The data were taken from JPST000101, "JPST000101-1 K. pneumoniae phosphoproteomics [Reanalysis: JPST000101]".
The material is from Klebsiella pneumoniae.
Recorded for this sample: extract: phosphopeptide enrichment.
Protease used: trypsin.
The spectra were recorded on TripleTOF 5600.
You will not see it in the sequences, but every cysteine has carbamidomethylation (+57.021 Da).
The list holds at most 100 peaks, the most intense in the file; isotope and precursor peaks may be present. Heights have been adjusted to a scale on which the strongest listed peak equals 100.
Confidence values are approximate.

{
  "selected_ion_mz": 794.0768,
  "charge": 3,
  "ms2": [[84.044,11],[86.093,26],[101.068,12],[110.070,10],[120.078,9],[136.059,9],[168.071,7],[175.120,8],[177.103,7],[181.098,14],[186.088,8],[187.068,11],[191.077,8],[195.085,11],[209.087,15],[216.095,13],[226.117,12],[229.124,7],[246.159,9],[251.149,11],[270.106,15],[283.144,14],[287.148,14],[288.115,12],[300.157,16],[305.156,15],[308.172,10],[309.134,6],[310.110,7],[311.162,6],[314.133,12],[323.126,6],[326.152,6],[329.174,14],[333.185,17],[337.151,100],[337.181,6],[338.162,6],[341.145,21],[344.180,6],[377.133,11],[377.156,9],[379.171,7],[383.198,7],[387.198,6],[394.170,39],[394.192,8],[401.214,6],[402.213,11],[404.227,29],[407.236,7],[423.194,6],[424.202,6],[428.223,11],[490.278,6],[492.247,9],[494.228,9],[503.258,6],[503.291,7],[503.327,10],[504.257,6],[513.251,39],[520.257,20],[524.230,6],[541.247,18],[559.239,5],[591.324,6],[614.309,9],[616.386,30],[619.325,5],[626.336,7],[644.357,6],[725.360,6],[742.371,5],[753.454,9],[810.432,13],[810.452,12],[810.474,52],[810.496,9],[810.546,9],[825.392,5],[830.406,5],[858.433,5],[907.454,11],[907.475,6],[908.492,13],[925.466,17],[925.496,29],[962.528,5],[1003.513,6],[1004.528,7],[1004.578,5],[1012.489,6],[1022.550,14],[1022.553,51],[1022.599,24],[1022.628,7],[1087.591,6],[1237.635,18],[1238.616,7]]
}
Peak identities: b3-H2O (337.151), b4-H2O (394.170), y6 (616.386), y4 (404.227), y9 (925.496), PN(+0.98)GHL internal (520.257), y12 (1237.635), b5-H2O (541.247), y3 (333.185), IAD internal (300.157), y10 (1022.550), PQG internal (283.144), y8 (810.452), Imm-E-H2O (84.044), Imm-H (110.070), GHL internal (308.172), Imm-F (120.078), y2 (246.159), y7 (753.454), y1 (175.120), y5 (503.291), y10-H2O (1004.528), y4-NH3 (387.198), y10-NH3 2+ (503.258), b7-H2O (725.360), y9-H2O (907.475), b10-H2O (1012.489), y12 2+ (619.325)
Peptide call: EPQGFIADATINTPN(+0.98)GHLVASAR
P(correct): 0.90
Competing matches: n/a
Modified residues: deamidation on N15
Molecular formula: C103H162N30O35
Precursor error: +11.2 ppm
Explained intensity: 37%
Cleavages seen: 11 of 22
Neutral mass: 2379.209 Da